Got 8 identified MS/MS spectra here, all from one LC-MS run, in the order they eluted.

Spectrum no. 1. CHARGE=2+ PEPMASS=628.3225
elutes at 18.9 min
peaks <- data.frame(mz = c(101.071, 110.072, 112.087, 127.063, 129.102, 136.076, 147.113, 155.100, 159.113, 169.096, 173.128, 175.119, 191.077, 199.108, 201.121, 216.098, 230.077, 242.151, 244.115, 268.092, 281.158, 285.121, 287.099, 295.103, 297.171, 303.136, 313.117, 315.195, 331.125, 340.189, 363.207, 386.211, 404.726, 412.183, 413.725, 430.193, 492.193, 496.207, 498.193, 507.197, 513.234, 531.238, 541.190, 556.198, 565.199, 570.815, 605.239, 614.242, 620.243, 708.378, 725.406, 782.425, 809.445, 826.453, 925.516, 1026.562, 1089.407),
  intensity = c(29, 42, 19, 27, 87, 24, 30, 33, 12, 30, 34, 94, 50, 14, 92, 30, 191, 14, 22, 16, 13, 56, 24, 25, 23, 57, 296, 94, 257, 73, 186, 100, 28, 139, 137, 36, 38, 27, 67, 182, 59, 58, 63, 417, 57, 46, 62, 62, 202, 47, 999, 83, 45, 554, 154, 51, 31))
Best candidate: N(+0.98)NTVTPGGKPNR
Certainty: 0.95
Competing matches: NN(+0.98)TVTPGGKPNR (0.05)
The peaks do not settle the modification site.
Intensity explained: 63%
Residues whose order the peaks leave open: P6-K9, P10-N11
Assignments for the first candidate: {"imm. R-NH3": 112.09, "int. TV-CO": 173.13, "y(1)": 175.12, "int. TP": 199.11, "int. TV": 201.12, "int. NT": 216.10, "b(2)": 230.08, "b(3)-H2O": 313.12, "b(3)": 331.13, "y(7)^2": 363.21, "y(3)": 386.21, "y(8)-H2O^2": 404.73, "b(4)-H2O": 412.18, "y(8)^2": 413.73, "b(4)": 430.19, "b(5)-H2O": 513.23, "b(5)": 531.24, "y(11)^2": 570.82, "y(7)-NH3": 708.38, "y(7)": 725.41, "y(8)": 826.45, "y(9)": 925.52, "y(10)": 1026.56}

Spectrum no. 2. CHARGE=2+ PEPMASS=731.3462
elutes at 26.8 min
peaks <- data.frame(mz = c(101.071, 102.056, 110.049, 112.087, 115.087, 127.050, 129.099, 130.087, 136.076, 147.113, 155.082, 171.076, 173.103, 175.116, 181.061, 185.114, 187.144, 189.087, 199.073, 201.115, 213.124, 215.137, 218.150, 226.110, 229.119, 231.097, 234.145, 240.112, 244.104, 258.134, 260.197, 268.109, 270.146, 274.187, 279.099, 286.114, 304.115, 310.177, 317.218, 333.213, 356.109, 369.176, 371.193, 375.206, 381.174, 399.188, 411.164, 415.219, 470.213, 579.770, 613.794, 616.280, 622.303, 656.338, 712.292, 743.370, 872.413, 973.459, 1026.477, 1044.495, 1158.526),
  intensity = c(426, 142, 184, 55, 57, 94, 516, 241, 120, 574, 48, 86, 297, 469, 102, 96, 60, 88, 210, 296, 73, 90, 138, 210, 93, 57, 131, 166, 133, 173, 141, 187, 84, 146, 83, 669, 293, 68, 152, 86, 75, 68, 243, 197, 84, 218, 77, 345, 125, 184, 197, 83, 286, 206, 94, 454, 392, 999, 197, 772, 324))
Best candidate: ESSLATESGHESVK picked at isotope +1
Certainty: 0.99
Intensity explained: 41%
Residues whose order the peaks leave open: E1-S3, G9-E11, S12-V13
Assignments: {"a(1)": 102.06, "y(1)-NH3": 130.09, "y(1)": 147.11, "a(2)": 189.09, "b(2)-H2O": 199.07, "b(3)": 304.12, "y(3)": 333.21, "b(4)-H2O": 399.19, "int. ESGH": 411.16, "int. LATE": 415.22, "y(6)": 656.34, "y(7)": 743.37, "y(8)": 872.41, "y(9)": 973.46, "y(10)-H2O": 1026.48, "y(10)": 1044.50}

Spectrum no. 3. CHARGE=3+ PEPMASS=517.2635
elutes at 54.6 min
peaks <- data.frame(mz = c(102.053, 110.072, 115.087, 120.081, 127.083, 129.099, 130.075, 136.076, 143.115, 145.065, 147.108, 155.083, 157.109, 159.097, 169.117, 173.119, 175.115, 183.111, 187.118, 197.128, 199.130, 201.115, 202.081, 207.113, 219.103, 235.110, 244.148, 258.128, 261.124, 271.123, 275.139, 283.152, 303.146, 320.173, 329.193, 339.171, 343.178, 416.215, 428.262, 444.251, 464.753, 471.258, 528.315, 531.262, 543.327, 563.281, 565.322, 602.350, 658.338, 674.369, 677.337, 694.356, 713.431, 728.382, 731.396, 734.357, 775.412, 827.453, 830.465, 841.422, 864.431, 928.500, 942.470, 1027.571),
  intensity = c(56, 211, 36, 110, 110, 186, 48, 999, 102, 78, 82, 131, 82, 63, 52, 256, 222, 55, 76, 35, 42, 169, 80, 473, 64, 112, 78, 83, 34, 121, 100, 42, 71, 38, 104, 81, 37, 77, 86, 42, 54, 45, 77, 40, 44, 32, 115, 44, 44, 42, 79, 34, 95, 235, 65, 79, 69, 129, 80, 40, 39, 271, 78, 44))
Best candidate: AYSGGSVTVYHVGPR
Certainty: 0.99
Intensity explained: 47%
Peptide ends: one end was not made by the enzyme
Residues whose order the peaks leave open: A1-Y2, S3-S6, G13-R15
Assignments: {"imm. H": 110.07, "imm. Y": 136.08, "int. GP": 155.08, "y(1)-H2O": 157.11, "int. SGG": 202.08, "a(2)": 207.11, "b(2)": 235.11, "y(3)": 329.19, "y(4)": 428.26, "y(8)^2": 464.75, "y(5)": 565.32, "y(13)^2": 658.34, "y(6)": 728.38, "y(7)": 827.45, "y(8)": 928.50, "y(9)": 1027.57}

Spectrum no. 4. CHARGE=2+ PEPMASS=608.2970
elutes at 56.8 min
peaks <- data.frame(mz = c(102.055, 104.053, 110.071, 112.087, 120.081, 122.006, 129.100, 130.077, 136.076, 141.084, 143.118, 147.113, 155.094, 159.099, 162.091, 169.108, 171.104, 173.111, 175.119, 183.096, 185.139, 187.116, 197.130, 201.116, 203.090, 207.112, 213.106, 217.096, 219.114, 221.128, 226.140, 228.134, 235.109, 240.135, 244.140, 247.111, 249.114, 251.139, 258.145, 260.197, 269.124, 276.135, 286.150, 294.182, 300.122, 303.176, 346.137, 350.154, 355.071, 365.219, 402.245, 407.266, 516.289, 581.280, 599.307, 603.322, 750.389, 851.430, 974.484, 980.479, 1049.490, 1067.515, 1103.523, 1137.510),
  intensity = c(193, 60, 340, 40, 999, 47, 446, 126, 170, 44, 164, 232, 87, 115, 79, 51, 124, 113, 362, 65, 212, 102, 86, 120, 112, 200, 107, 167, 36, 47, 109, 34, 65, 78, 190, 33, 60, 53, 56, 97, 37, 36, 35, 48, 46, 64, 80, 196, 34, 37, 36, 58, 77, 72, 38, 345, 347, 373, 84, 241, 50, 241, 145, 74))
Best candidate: FSETFSNVQR picked at isotope +1
Certainty: 0.99
Intensity explained: 46%
Residues whose order the peaks leave open: none
Assignments: {"imm. E": 102.06, "imm. R-NH3": 112.09, "imm. F": 120.08, "y(1)": 175.12, "a(2)": 207.11, "b(2)-H2O": 217.10, "int. VQ": 228.13, "b(2)": 235.11, "y(2)-NH3": 286.15, "y(2)": 303.18, "b(3)-H2O": 346.14, "y(3)": 402.25, "y(4)": 516.29, "y(5)": 603.32, "y(6)": 750.39, "y(7)": 851.43, "y(8)": 980.48, "y(9)-H2O": 1049.49, "y(9)": 1067.52}

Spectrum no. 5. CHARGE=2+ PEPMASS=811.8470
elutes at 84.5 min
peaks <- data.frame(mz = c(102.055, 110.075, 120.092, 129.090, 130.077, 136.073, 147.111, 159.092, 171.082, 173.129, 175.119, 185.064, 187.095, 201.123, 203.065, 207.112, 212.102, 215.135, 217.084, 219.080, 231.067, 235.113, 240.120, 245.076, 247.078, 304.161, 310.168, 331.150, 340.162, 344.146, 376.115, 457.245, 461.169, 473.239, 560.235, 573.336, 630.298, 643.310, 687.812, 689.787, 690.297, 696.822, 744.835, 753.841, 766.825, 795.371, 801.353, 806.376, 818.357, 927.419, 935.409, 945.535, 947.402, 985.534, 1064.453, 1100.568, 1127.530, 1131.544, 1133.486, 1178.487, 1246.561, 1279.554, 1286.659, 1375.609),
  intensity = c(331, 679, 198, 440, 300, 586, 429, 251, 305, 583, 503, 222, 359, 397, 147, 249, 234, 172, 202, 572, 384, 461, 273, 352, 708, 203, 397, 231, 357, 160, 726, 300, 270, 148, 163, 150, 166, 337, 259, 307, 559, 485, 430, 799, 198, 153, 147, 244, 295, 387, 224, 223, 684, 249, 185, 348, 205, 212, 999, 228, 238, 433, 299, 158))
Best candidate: DMELWEQQEEER picked at isotope +1
Certainty: 0.99
Intensity explained: 35%
Residues whose order the peaks leave open: Q8-E10
Assignments: {"imm. E": 102.06, "imm. W": 159.09, "y(1)": 175.12, "a(2)": 219.08, "b(2)": 247.08, "y(2)": 304.16, "b(3)": 376.12, "y(5)": 690.30, "y(11)-H2O^2": 744.84, "y(11)^2": 753.84, "y(6)-NH3": 801.35, "y(6)": 818.36, "y(7)": 947.40, "y(8)": 1133.49, "y(9)": 1246.56, "y(10)": 1375.61}

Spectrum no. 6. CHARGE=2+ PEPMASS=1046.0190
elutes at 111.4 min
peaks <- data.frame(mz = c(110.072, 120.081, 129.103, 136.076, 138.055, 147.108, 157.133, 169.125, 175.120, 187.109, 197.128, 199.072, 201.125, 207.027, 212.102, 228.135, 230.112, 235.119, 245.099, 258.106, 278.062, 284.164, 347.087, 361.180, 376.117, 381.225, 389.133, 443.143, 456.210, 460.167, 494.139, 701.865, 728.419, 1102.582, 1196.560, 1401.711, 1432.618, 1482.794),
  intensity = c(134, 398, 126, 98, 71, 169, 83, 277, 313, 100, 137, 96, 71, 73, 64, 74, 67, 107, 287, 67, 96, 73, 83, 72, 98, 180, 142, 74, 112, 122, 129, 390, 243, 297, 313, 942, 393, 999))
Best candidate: C(+45.99)GAESIPSELSQLPHLPHK picked at isotope +2
Certainty: 0.90
Intensity explained: 27%
Residues whose order the peaks leave open: C1-G2, E4-S5, P7-L13, P14-L16, P17-K19
Assignments: {"imm. H": 110.07, "y(1)-H2O": 129.10, "b(2)": 207.03, "int. GAE": 258.11, "b(3)": 278.06, "y(3)": 381.23, "b(5)": 494.14, "y(6)": 728.42, "y(13)": 1482.79}

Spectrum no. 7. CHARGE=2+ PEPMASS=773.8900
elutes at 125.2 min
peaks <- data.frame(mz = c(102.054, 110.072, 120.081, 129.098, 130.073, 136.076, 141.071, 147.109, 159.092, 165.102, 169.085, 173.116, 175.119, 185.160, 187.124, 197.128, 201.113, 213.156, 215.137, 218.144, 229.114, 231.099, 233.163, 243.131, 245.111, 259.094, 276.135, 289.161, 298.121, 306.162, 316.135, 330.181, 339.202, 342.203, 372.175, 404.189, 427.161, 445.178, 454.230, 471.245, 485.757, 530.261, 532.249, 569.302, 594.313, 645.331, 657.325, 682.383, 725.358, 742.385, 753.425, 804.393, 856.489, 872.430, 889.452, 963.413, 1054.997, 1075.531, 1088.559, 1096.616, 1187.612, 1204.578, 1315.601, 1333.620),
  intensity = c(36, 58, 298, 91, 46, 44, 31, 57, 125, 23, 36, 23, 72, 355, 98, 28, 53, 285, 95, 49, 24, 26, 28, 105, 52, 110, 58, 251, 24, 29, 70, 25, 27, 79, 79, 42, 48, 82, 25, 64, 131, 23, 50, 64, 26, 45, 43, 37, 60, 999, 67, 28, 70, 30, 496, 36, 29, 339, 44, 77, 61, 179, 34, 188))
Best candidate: VLEEWFPLQDGGR picked at isotope +1
Certainty: 0.99
Intensity explained: 59%
Residues whose order the peaks leave open: V1-L2
Assignments: {"imm. E": 102.05, "imm. F": 120.08, "imm. W": 159.09, "y(1)": 175.12, "int. EE-CO": 231.10, "int. EE": 259.09, "y(3)": 289.16, "int. PLQ": 339.20, "b(3)": 342.20, "int. LEE": 372.18, "y(4)": 404.19, "int. PLQD": 454.23, "b(4)": 471.25, "y(5)": 532.25, "y(6)": 645.33, "b(5)": 657.33, "y(7)-NH3": 725.36, "y(7)": 742.39, "b(6)": 804.39, "y(8)-NH3": 872.43, "y(8)": 889.45, "y(9)": 1075.53, "y(10)": 1204.58, "y(11)-H2O": 1315.60, "y(11)": 1333.62}

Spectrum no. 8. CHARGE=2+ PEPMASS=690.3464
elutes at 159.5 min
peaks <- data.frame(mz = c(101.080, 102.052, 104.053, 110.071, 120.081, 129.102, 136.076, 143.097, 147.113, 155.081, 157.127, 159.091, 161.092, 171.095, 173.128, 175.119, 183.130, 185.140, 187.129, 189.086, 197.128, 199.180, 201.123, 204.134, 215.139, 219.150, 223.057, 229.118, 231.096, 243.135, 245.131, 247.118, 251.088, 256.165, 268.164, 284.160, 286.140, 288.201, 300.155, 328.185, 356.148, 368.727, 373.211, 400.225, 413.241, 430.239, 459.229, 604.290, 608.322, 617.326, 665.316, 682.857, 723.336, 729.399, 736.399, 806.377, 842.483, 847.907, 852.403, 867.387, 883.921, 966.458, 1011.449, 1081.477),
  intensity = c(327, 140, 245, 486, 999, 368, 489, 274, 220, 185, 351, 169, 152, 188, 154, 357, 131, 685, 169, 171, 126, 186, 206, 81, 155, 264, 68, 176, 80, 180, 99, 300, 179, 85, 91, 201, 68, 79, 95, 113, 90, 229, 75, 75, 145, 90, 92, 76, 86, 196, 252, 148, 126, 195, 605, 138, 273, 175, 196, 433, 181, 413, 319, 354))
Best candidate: LALDVMAC(+45.99)EVLR picked at isotope +1
Certainty: 0.99
Intensity explained: 16%
Residues whose order the peaks leave open: L1-L3, M6-A7, C8-V10
Assignments: {"imm. M": 104.05, "y(1)": 175.12, "y(2)": 288.20, "b(4)": 413.24, "y(5)": 665.32, "y(7)": 867.39, "y(8)": 966.46, "y(9)": 1081.48}

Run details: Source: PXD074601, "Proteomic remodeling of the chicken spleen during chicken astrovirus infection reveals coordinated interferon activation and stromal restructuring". The specimen is from Gallus gallus. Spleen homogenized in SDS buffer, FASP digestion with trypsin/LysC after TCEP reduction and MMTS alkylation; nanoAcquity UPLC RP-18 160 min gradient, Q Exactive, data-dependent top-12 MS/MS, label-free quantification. Conditions of this sample: strain: specific-pathogen-free White Leghorn; material: spleen; time: 4 days post-infection. The peptides come from proteins digested with trypsin. The measurements were made on Q Exactive.